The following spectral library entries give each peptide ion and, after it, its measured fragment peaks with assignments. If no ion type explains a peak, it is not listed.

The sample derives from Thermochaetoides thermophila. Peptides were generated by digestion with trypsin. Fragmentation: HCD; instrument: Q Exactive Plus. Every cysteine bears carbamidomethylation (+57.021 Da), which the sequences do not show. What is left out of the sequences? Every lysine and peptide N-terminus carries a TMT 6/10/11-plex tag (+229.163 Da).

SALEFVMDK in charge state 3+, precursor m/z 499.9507
Masse 102.055, Int. 3.6 [imm. E]
Masse 104.053, Int. 7.8 [imm. M]
Masse 120.080, Int. 39.4 [imm. F]
Masse 230.170, Int. 14.9 [tag ion]
Masse 311.674, Int. 2.2 [y3++]
Masse 317.201, Int. 2.6 [b1]
Masse 376.274, Int. 55.8 [y1]
Masse 388.238, Int. 10.8 [b2]
Masse 473.327, Int. 2.3 [a3]
Masse 491.301, Int. 53.2 [y2]
Masse 602.370, Int. 8.0 [a4]
Masse 604.331, Int. 1.4 [y3-H2O]
Masse 622.342, Int. 70.4 [y3]
Masse 630.364, Int. 100.0 [b4]
Masse 749.438, Int. 10.0 [a5]
Masse 759.421, Int. 1.6 [b5-H2O]
Masse 777.433, Int. 65.2 [b5]
Masse 848.501, Int. 1.8 [a6]
Masse 876.501, Int. 9.7 [b6]
Confidence: secure

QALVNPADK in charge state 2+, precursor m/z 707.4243
Masse 230.170, Int. 84.4 [tag ion]
Masse 330.233, Int. 20.6 [a1]
Masse 358.228, Int. 50.8 [b1]
Masse 376.275, Int. 99.1 [y1]
Masse 401.269, Int. 9.8 [a2]
Masse 429.265, Int. 63.5 [b2]
Masse 491.302, Int. 17.3 [y2]
Masse 514.354, Int. 12.9 [a3]
Masse 542.349, Int. 79.2 [b3]
Masse 562.336, Int. 5.0 [y3]
Masse 613.426, Int. 7.1 [a4]
Masse 641.418, Int. 71.5 [b4]
Masse 659.391, Int. 100.0 [y4]
Masse 698.421, Int. 8.3 [precursor-H2O++]
Masse 698.915, Int. 32.6 [precursor-NH3++]
Masse 727.466, Int. 7.5 [a5]
Masse 755.461, Int. 79.8 [b5]
Masse 773.434, Int. 69.2 [y5]
Masse 872.503, Int. 41.6 [y6]
Masse 923.550, Int. 7.7 [b7]
Masse 985.589, Int. 26.0 [y7]
Masse 1038.577, Int. 40.0 [b8]
Masse 1056.623, Int. 37.5 [y8]
Confidence: secure

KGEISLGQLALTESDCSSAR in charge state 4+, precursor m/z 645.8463
Masse 175.119, Int. 3.2 [y1]
Masse 186.087, Int. 2.0 [internal GQ]
Masse 197.128, Int. 2.2 [internal LT-H2O]
Masse 203.102, Int. 2.3 [internal TE-CO]
Masse 215.138, Int. 1.6 [internal LT]
Masse 230.170, Int. 2.7 [tag ion]
Masse 231.097, Int. 2.6 [internal TE]
Masse 333.187, Int. 1.8 [y3]
Masse 387.249, Int. 1.8 [b3++]
Masse 420.219, Int. 4.2 [y4]
Masse 443.791, Int. 2.1 [b4++]
Masse 478.302, Int. 3.4 [b5-H2O++]
Masse 487.306, Int. 7.7 [b5++]
Masse 543.849, Int. 13.7 [b6++]
Masse 572.360, Int. 16.0 [b7++]
Masse 580.250, Int. 12.2 [y5]
Masse 636.389, Int. 100.0 [b8++]
Masse 641.343, Int. 1.5 [precursor-H2O++++]
Masse 684.419, Int. 1.8 [b9-NH3++]
Masse 692.931, Int. 40.6 [b9++]
Masse 695.276, Int. 9.8 [y6]
Masse 719.937, Int. 1.8 [b10-NH3++]
Masse 728.450, Int. 37.9 [b10++]
Masse 782.309, Int. 27.4 [y7]
Masse 784.992, Int. 4.0 [b11++]
Masse 826.511, Int. 2.1 [b12-H2O++]
Masse 893.341, Int. 2.7 [y8-H2O]
Masse 911.351, Int. 18.6 [y8]
Masse 994.389, Int. 2.1 [y9-H2O]
Masse 1012.399, Int. 27.0 [y9]
Masse 1107.472, Int. 3.8 [y10-H2O]
Masse 1125.483, Int. 11.7 [y10]
Masse 1143.716, Int. 1.7 [b7]
Masse 1178.506, Int. 1.7 [y11-H2O]
Masse 1196.517, Int. 3.3 [y11]
Confidence: secure

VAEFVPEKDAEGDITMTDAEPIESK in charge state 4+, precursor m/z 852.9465
Masse 104.052, Int. 5.0 [imm. M]
Masse 120.080, Int. 14.6 [imm. F]
Masse 183.149, Int. 19.6 [internal PI-CO]
Masse 211.144, Int. 9.0 [internal PI]
Masse 230.169, Int. 17.2 [tag ion]
Masse 329.238, Int. 4.7 [b1]
Masse 340.186, Int. 4.0 [internal EPI]
Masse 376.274, Int. 23.2 [y1]
Masse 401.746, Int. 23.3 [y5++]
Masse 463.306, Int. 24.3 [y2]
Masse 529.314, Int. 7.5 [b3]
Masse 592.349, Int. 37.2 [y3]
Masse 676.384, Int. 15.8 [b4]
Masse 679.907, Int. 4.0 [b8++]
Masse 705.435, Int. 13.4 [y4]
Masse 737.424, Int. 8.2 [b9++]
Masse 772.938, Int. 7.9 [b10++]
Masse 775.454, Int. 23.4 [b5]
Masse 802.485, Int. 100.0 [y5]
Masse 837.458, Int. 13.5 [b11++]
Masse 923.484, Int. 55.0 [b13++]
Masse 931.528, Int. 7.6 [y6]
Masse 980.025, Int. 31.6 [b14++]
Masse 1002.557, Int. 4.0 [y7]
Masse 1021.543, Int. 20.9 [b15-H2O++]
Masse 1030.550, Int. 25.6 [b15++]
Masse 1087.558, Int. 5.8 [b16-NH3++]
Masse 1096.069, Int. 9.7 [b16++]
Masse 1146.588, Int. 4.8 [b17++]
Masse 1204.105, Int. 15.5 [b18++]
Masse 1239.617, Int. 6.7 [b19++]
Masse 1304.146, Int. 19.8 [b20++]
Confidence: secure